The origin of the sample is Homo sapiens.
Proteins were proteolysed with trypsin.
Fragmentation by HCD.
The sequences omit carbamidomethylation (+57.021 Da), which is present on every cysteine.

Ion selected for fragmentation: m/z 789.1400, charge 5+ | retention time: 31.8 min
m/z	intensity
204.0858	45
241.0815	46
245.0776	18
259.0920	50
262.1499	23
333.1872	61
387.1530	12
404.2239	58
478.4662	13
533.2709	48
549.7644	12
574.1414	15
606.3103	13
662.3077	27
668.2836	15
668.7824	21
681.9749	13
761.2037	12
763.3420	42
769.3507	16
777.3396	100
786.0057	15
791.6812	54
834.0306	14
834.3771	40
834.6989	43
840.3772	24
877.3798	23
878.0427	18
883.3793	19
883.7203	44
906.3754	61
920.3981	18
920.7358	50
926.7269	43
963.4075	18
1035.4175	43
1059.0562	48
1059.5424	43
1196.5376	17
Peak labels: 262.1499: y2+, 333.1872: y3+, 404.2239: y4+, 533.2709: y5+, 662.3077: y6+, 777.3396: y7+, 906.3754: y8+, 1035.4175: y9+, 1196.5376: b23++, 883.7203: b25+++, 926.7269: b26+++, 241.0815: int(EE-H2O), 245.0776: int(ED), 259.0920: int(EE)
Best candidate: QGEDLAHVQHPTGAGPHAQEEDSQEEEEEDEEAASR [0.90]
Calculated monoisotopic mass: 3940.6492 Da; Cleavages seen: 11 of 35; Organism: Homo sapiens; Residues the ladder does not order: Q1-S23, Q24-E25, S35-R36